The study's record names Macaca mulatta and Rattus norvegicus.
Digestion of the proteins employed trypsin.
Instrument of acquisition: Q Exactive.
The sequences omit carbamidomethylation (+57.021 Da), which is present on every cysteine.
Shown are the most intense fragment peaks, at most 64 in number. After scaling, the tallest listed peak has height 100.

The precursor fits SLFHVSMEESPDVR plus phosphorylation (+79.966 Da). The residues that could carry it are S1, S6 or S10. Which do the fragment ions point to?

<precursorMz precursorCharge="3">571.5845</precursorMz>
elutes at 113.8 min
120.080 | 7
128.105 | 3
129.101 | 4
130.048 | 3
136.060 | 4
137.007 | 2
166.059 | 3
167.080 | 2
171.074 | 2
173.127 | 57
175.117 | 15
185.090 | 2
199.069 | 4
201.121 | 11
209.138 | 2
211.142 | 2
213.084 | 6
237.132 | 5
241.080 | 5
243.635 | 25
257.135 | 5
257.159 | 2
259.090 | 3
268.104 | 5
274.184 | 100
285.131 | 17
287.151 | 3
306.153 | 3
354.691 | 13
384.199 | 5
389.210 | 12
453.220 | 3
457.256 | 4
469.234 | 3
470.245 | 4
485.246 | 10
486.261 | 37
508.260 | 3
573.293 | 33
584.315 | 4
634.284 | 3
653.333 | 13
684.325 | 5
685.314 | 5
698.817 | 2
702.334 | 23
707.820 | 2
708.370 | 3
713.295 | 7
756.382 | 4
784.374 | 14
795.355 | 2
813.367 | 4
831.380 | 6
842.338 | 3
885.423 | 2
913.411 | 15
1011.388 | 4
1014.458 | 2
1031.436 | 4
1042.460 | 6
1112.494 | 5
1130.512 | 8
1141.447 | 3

SLFHVS[+79.9663]MEESPDVR, modified at S6. The fragment evidence, y5 at 573.293, y6 at 702.334 and y7 at 831.380, agrees with S6 but not with S10. There is a fit between b2 at 201.121, b4 at 485.246 and b5 at 584.315 and S6, and none between b2 at 201.121, b4 at 485.246 and b5 at 584.315 and S1.

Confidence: 0.99
Matched peaks: 120.080 imm(F); 167.080 internal SP-H2O; 173.127 a2; 175.117 y1; 185.090 internal SP; 201.121 b2; 209.138 internal HV-CO; 213.084 internal PD; 237.132 internal HV; 241.080 internal EE-H2O; 243.635 y4++; 257.135 internal FH-CO; 257.159 y2-NH3; 259.090 internal EE; 274.184 y2; 285.131 internal FH; 287.151 y5++; 384.199 internal FHV; 389.210 y3; 469.234 y4-NH3; 485.246 b4; 486.261 y4; 573.293 y5; 584.315 b5; 634.284 y11-H3PO4++; 653.333 b6-H3PO4; 684.325 y6-H2O; 685.314 y6-NH3; 702.334 y6; 707.820 y12-H3PO4++; 784.374 b7-H3PO4; 813.367 y7-H2O; 831.380 y7; 913.411 b8-H3PO4; 1011.388 b8; 1031.436 y9-H3PO4; 1042.460 b9-H3PO4; 1130.512 y10-H3PO4